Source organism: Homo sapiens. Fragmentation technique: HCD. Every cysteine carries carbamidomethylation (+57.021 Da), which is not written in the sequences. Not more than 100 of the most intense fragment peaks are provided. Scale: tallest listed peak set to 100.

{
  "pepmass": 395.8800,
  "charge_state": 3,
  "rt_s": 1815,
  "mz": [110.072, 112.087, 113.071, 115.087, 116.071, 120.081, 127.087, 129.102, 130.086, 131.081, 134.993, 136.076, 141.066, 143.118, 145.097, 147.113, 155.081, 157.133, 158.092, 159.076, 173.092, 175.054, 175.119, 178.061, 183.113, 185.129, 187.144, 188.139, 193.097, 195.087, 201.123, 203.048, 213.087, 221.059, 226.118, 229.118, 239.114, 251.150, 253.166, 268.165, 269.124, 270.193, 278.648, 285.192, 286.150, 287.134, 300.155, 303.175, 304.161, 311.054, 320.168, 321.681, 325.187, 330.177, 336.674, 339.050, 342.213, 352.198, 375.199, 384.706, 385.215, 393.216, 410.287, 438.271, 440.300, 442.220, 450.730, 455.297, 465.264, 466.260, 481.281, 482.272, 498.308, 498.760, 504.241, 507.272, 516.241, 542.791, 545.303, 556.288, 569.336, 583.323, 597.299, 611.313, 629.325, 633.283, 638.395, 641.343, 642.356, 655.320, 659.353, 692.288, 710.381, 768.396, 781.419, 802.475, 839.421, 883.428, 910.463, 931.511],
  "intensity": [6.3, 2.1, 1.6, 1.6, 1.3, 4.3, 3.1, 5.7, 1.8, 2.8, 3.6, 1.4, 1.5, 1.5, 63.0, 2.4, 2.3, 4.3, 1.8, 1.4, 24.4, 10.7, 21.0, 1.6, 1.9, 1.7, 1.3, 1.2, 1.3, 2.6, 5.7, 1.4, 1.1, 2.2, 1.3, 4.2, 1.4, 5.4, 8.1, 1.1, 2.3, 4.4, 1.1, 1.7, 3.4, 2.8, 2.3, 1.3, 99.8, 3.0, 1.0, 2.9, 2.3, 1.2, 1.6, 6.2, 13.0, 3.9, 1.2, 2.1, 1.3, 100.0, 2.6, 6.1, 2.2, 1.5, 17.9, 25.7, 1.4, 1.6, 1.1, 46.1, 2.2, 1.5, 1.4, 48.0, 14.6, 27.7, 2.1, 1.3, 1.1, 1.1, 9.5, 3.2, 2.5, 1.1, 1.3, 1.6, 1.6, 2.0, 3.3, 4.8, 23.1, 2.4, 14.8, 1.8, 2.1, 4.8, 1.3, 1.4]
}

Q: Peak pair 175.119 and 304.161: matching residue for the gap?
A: The gap equals 129.042 and corresponds to glutamate (E), which has a residue mass of 129.043.

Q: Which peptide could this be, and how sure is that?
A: TALDLRPDER
Conf.: 99%

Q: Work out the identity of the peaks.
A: 393.216 -> y6^2, 304.161 -> y2, 145.097 -> a2, 507.272 -> y8^2, 482.272 -> internal DLRP, 542.791 -> y9^2, 173.092 -> b2, 175.119 -> y1, 450.730 -> y7^2, 516.241 -> y4, 201.123 -> internal LD-CO, 883.428 -> y7-NH3, 270.193 -> internal LR, 157.133 -> internal AL-CO, 229.118 -> internal LD, 286.150 -> y2-H2O, 287.134 -> y2-NH3, 768.396 -> y6-NH3, 300.155 -> internal ALD, 155.081 -> b2-H2O, 384.706 -> y6-NH3^2, 112.087 -> imm(R-NH3), 655.320 -> y5-NH3, 158.092 -> y1-NH3, 185.129 -> internal AL, 336.674 -> y5^2, 442.220 -> y7-NH3^2, 498.760 -> y8-NH3^2, 213.087 -> internal PD, 268.165 -> b3-H2O

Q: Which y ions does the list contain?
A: y1, y2, y4, y5, y6, y7, y8 and y9.

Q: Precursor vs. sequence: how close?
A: The calculated value is m/z 395.8789, and the resulting error is +2.7 ppm.

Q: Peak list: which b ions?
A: b2.